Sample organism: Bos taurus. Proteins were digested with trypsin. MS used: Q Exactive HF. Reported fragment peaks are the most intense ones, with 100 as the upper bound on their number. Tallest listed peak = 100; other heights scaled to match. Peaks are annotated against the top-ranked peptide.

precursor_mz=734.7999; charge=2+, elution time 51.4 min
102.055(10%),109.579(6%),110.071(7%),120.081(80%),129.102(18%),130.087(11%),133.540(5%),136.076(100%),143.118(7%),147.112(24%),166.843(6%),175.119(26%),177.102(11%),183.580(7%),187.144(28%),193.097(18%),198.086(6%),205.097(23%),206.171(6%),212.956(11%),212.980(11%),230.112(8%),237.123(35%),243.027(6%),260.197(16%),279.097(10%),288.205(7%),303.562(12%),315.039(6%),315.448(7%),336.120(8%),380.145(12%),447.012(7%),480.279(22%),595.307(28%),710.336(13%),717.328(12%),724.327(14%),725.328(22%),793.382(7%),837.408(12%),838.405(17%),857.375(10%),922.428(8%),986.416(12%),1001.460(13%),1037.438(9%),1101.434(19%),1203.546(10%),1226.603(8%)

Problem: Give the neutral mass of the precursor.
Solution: 1467.585 Da; that is (m/z − 1.00728) times 2.

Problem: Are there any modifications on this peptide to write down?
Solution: Modified: yes (oxidation on M6 and deamidation on N8).

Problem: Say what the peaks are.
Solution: y1 (147.112), y2 (260.197), y4 (480.279), y5 (595.307), y6 (710.336), y7 (857.375), y8 (986.416), y9 (1101.434), b2 (205.097), y1-H2O (129.102), y1-NH3 (130.087), y9-CH4SO (1037.438), a2 (177.102), YD internal (279.097), GYD internal (336.120), immonium E (102.055), immonium F (120.081), immonium Y (136.076)

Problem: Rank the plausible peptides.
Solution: FGYDEM[+15.9949]DN[+0.9840]GYLK (prob. 99%)